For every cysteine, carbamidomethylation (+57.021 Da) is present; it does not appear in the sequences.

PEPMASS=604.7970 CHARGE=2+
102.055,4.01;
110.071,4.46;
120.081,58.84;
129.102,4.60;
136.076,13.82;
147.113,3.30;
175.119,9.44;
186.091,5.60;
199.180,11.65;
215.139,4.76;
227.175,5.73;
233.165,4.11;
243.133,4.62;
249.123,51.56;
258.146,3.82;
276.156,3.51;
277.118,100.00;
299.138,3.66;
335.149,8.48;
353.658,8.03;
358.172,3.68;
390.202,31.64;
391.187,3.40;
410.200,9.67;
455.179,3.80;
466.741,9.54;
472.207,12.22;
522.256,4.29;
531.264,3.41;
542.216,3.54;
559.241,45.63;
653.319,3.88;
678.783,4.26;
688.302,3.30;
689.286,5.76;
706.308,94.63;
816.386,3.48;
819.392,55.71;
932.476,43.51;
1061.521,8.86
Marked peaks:
y1 +R 175.119
y2 +C 335.149
y3 +H 472.207
y4 +S 559.241
y5 +F 706.308
y5(2+) 353.658
y6 +L 819.392
y6(2+) 410.200
y7 +L 932.476
y7(2+) 466.741
y8 +E 1061.521
y8(2+) 531.264
b2 +FE 277.118
b3 +L 390.202
y3-NH3 455.179
y4-NH3 542.216
y5-H2O 688.302
y5-NH3 689.286
y8-H2O(2+) 522.256
a2 249.123
int LL-CO 199.180
int EL-CO 215.139
int LL 227.175
int EL 243.133
immonium E 102.055
immonium H 110.071
immonium F 120.081
Best candidate: FELLFSHCR
Chance of being right: 99%
Modifications: only the fixed ones
Molecular formula: C55H81N15O14S
Explained intensity: 91%
Cleavages seen: 8 of 8
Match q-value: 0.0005
Species: Mus musculus
Neutral mass: 1207.579 Da
Cleavage: one end was not made by the enzyme
Residues the ladder does not order: none

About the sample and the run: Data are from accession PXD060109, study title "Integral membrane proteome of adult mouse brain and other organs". The sample comes from Mus musculus. Experimental condition: genotype: wild type; material: intestine; extract: integral membrane fraction (carbonate-extracted); time: adult. Protein digestion was performed with trypsin.